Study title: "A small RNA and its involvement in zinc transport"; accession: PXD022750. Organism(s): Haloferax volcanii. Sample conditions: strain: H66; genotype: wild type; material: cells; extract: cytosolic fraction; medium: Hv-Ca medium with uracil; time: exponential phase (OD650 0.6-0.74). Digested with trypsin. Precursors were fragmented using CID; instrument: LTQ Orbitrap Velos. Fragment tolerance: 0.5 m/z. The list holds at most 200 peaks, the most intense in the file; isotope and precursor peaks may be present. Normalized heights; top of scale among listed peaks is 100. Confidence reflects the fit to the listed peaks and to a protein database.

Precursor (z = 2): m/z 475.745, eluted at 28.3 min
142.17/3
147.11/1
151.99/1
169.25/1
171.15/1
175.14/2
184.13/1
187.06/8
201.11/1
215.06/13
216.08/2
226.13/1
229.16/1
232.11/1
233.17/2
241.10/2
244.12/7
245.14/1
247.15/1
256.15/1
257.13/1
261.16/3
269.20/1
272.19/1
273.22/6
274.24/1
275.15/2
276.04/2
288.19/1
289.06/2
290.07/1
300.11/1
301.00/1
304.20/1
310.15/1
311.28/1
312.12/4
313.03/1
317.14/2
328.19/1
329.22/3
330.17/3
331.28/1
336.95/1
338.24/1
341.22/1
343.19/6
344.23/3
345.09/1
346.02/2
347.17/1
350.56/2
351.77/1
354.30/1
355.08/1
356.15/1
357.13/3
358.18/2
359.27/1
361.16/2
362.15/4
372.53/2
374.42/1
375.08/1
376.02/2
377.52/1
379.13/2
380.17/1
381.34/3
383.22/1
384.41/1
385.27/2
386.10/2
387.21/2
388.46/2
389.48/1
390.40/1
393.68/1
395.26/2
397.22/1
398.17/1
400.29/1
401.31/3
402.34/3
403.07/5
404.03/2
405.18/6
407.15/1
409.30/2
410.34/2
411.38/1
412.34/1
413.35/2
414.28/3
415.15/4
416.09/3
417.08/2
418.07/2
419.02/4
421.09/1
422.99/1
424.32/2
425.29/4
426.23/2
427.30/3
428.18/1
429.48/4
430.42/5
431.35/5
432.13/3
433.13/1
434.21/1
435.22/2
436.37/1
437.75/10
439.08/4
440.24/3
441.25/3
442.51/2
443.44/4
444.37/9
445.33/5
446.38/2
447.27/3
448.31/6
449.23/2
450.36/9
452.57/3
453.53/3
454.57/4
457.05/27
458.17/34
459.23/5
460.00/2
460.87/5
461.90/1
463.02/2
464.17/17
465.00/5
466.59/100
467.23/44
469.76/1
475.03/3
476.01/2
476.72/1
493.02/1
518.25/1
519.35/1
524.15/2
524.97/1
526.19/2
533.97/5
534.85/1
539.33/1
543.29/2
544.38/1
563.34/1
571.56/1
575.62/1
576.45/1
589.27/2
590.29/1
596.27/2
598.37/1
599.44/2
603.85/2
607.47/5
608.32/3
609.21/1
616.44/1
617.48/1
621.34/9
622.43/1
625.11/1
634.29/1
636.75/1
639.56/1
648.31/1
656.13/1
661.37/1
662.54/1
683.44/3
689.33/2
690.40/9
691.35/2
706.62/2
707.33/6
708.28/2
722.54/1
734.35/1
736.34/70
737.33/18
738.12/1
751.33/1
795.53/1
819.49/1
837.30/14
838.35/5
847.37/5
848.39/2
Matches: {"LTDYDVPK": 0.99}
Modifications: none | Elemental formula: C43H67N9O15 | Monoisotopic mass: 949.4757 Da | Share of listed intensity explained: 39% | Backbone bonds with an ion: 6 of 7 | From protein: Tryptophan synthase alpha chain (trpA, P18284) | Protein positions: 195-202 | Protein's organism: Haloferax volcanii
Labelled peaks:
y2 244.12
y3 343.19
y4 458.17
y5 621.34
y6 736.34
y7 837.30
b2 215.06
b3 330.17
b6 707.33
b3-H2O 312.12
a2 187.06
precursor-H2O++ 466.59
y4 isotope 459.23
y5 isotope 622.43
b6 isotope 708.28
y6 isotope 737.33
y7 isotope 838.35